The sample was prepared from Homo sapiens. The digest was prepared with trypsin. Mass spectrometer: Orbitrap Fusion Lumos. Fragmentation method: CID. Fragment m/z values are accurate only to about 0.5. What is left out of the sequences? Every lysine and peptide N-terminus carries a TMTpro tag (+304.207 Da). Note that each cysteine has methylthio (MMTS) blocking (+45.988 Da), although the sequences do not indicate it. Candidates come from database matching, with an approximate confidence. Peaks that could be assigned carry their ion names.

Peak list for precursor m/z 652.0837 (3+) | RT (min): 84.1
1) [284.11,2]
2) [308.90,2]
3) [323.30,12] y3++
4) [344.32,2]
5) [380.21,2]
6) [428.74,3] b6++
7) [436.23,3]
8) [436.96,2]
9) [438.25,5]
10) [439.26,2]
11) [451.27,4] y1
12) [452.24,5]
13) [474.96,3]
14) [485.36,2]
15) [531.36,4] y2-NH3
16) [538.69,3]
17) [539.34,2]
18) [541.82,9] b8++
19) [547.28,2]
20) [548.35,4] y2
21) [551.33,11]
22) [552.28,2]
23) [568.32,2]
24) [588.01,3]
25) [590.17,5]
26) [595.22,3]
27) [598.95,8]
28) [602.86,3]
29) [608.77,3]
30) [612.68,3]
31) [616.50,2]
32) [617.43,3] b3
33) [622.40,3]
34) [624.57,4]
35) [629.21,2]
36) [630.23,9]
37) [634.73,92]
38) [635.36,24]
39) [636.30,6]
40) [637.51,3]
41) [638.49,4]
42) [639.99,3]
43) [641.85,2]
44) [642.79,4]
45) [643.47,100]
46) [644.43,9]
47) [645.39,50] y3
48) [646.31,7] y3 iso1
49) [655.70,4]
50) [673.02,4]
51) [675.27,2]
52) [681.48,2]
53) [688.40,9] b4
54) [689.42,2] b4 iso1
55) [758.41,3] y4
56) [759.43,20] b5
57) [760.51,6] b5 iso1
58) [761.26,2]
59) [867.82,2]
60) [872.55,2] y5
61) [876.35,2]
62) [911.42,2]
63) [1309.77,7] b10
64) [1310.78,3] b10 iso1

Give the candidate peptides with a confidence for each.
QALAAPLLNLPPK (high)

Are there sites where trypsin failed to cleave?
None were missed.

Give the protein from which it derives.
Histone-lysine N-methyltransferase ASH1L (ASH1L, Q9NR48), residues 2465 to 2477.

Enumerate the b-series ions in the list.
b3, b4, b5, b6, b8 and b10.